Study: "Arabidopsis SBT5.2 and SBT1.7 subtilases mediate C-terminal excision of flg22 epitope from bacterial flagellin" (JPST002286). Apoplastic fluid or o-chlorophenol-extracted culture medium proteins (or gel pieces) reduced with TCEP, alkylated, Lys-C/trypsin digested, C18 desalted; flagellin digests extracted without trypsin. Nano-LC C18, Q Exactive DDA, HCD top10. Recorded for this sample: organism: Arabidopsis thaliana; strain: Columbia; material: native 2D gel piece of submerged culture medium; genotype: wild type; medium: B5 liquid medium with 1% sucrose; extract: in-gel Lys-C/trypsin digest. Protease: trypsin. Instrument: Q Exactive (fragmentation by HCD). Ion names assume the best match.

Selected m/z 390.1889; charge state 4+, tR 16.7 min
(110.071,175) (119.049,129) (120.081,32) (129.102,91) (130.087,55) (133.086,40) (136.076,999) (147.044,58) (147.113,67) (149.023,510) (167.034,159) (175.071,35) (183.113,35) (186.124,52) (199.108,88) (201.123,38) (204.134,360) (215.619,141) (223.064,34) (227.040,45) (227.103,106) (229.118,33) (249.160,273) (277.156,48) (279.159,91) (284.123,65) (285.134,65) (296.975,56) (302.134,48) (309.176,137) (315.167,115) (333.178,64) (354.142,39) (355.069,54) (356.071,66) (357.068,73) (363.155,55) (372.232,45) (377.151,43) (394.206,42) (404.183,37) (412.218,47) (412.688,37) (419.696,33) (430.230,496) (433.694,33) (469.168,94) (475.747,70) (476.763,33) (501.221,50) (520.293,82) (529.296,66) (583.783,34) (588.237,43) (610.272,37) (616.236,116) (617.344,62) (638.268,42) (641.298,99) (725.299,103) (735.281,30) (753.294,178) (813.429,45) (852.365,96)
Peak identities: 147.113: y1, 204.134: y2, 333.178: y3, 430.230: y4, 215.619: y4 2+, 529.296: y5, 813.429: y7, 475.747: y8 2+, 583.783: y10 2+, 641.298: y11 2+, 277.156: b2, 129.102: y1-H2O, 130.087: y1-NH3, 186.124: y2-H2O, 315.167: y3-H2O, 412.218: y4-H2O, 249.160: a2, 199.108: int PE-CO, 201.123: int ID-CO, 227.103: int PE, 229.118: int ID, 284.123: int PEG, 285.134: int HF, 354.142: int SEH, 469.168: int DSEH, 110.071: immonium H, 120.081: immonium F, 136.076: immonium Y
Putative peptide: YIDSEHFHVPEGK
Estimated probability: 0.99
Not ruled out: -
Modified residues: none | Chemical formula: C71H100N18O22 | Monoisotopic mass: 1556.7260 Da | Precursor mass error: +0.3 ppm | Intensity explained: 58% | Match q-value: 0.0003 | Neutral mass: 1556.726 Da